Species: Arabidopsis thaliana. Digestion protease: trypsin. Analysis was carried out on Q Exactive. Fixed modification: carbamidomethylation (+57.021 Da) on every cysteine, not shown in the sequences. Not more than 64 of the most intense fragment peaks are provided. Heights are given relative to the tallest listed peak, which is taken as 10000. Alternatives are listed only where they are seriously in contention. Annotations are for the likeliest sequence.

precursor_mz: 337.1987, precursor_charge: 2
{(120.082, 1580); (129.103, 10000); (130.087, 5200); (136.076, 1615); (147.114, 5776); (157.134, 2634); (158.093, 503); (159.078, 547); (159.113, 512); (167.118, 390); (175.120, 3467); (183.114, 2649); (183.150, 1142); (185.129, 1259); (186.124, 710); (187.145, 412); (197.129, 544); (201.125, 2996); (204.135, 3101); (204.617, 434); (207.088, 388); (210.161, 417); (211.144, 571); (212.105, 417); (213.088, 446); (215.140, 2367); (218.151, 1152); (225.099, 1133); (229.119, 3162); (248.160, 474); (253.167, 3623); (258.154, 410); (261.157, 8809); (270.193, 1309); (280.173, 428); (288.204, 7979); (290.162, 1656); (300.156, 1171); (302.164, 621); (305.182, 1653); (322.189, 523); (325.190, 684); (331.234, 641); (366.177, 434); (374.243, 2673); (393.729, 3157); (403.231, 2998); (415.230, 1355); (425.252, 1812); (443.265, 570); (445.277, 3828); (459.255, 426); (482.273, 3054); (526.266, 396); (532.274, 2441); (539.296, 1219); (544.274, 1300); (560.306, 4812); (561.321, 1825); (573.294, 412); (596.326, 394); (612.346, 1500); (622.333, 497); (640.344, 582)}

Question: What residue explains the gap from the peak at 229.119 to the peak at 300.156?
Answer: The gap comes to 71.037. The residue that fits is alanine (A), residue mass 71.037.

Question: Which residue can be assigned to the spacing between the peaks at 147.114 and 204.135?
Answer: Observed 57.021, residue mass 57.021, matched to glycine (G).

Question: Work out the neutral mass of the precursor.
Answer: Applying (m/z − 1.00728) × 2 yields 672.383 Da.

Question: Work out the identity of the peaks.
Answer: 147.114 -> y1 +K, 204.135 -> y2 +G, 261.157 -> y3 +G, 374.243 -> y4 +I, 445.277 -> y5 +A, 560.306 -> y6 +D, 229.119 -> b2 +LD, 300.156 -> b3 +A, 129.103 -> y1-18, 130.087 -> y1-17, 186.124 -> y2-18, 201.125 -> a2

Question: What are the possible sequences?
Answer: LDAIGGK
Est. probability: 99%

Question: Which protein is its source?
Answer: Jacalin-related lectin 10 (JAL10, Q8GWI7), residues 26 to 32 (not unique: other genes encoding it, 5).

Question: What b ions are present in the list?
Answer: b2 and b3.

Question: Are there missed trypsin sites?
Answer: Missed cleavages: none.

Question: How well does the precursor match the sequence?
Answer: Computed m/z 337.1976, giving +3.3 ppm error.